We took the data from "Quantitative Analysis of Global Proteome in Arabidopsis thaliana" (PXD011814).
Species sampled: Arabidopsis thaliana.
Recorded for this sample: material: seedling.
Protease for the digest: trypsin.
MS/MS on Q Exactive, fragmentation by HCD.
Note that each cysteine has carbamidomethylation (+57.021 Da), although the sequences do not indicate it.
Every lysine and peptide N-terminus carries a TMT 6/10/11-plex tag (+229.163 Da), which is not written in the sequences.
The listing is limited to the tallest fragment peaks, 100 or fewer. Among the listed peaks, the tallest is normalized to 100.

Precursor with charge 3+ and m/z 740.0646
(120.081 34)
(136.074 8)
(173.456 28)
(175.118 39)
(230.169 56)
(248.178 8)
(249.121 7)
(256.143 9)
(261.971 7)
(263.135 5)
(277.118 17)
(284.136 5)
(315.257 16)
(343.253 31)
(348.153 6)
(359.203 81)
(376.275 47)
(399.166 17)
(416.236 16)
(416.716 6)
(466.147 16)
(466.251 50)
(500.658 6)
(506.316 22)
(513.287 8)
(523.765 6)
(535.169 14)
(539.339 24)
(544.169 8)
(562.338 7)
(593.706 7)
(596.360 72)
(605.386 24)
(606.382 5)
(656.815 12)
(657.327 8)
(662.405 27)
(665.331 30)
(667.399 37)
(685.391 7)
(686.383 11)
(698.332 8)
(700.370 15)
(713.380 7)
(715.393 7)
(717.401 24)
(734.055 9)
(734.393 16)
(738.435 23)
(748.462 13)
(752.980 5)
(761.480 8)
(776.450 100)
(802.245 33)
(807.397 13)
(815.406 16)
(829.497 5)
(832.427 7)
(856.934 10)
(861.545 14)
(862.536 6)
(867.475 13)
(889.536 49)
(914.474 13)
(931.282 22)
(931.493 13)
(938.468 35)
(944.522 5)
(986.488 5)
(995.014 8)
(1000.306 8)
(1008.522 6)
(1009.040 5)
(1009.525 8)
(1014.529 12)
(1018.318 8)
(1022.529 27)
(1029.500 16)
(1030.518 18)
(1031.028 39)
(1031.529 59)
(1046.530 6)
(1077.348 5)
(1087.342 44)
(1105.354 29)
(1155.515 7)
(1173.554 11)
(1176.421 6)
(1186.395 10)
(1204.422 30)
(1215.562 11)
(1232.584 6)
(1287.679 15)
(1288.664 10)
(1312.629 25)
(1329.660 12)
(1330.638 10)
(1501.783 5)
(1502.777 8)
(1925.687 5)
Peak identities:
mz,ion
175.118,y1
717.401,y6
359.203,y6²⁺
832.427,y7
416.716,y7²⁺
931.493,y8
466.251,y8²⁺
1046.530,y9
523.765,y9²⁺
1232.584,y10
1329.660,y11
665.331,y11²⁺
807.397,y14²⁺
856.934,y15²⁺
938.468,y16²⁺
343.253,b1
506.316,b2
605.386,b3
662.405,b4
776.450,b5
889.536,b6
1287.679,b9
1501.783,b11
1022.529,b16²⁺
700.370,y6-NH3
815.406,y7-NH3
914.474,y8-NH3
1029.500,y9-NH3
1215.562,y10-NH3
1312.629,y11-NH3
656.815,y11-NH3²⁺
315.257,a1
734.055,prec-H2O³⁺
734.393,prec-NH3³⁺
256.143,int PW-CO
284.136,int PW
399.166,int PWD
136.074,imm Y
230.169,whole tag
1502.777,b11 isotope
Suggested sequence: IYVGNLPWDVDSGRLER
Confidence in the match: 0.99
Lower-ranked matches: none in contention
Modifications: only the fixed ones
Elemental formula: C97[13C]4H157N26[15N]O29
Monoisotopic mass: 2217.1745 Da
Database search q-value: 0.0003
Precursor neutral mass: 2217.172 Da